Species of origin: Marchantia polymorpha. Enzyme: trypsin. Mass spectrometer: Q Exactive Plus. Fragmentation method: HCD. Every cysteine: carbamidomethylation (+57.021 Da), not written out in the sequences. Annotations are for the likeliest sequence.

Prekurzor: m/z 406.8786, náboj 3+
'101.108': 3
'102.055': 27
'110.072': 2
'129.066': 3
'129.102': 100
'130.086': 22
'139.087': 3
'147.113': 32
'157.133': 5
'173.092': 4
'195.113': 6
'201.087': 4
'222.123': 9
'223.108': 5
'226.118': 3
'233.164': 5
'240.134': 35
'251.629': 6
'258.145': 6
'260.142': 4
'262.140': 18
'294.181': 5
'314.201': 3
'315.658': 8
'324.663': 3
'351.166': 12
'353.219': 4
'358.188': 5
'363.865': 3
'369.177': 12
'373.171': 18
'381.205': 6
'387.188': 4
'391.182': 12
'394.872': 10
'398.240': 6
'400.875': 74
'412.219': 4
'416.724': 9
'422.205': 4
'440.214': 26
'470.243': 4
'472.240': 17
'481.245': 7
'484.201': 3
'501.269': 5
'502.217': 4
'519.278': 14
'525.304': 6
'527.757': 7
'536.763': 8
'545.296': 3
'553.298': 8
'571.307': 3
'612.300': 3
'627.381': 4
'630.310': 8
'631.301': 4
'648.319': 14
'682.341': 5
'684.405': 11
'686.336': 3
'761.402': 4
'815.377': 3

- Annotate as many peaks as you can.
  147.113 is y1 +K; 262.140 is y2 +D; 391.182 is y3 +E; 519.278 is y4 +K; 260.142 is y4++; 648.319 is y5 +E; 324.663 is y5++; 761.402 is y6 +L; 381.205 is y6++; 416.724 is y7++ +A; 481.245 is y8++ +E; 545.296 is y9++ +K; 363.865 is y9+++; 258.145 is b2 +EK; 387.188 is b3 +E; 571.307 is b5 +AL; 536.763 is b9++; 129.102 is y1-H2O; 130.086 is y1-NH3; 373.171 is y3-H2O; 501.269 is y4-H2O; 251.629 is y4-NH3++; 630.310 is y5-H2O; 315.658 is y5-H2O++; 472.240 is y8-H2O++; 240.134 is b2-H2O; 369.177 is b3-H2O; 440.214 is b4-H2O; 553.298 is b5-H2O; 682.341 is b6-H2O; 470.243 is b8-H2O++; 527.757 is b9-H2O++; 102.055 is a1; 400.875 is parent-H2O+++; 173.092 is int EA-CO; 201.087 is int EA; 502.217 is int EKED; 101.108 is imm(K)

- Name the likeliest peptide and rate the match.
  1) EKEALEKEDK: confident, 99%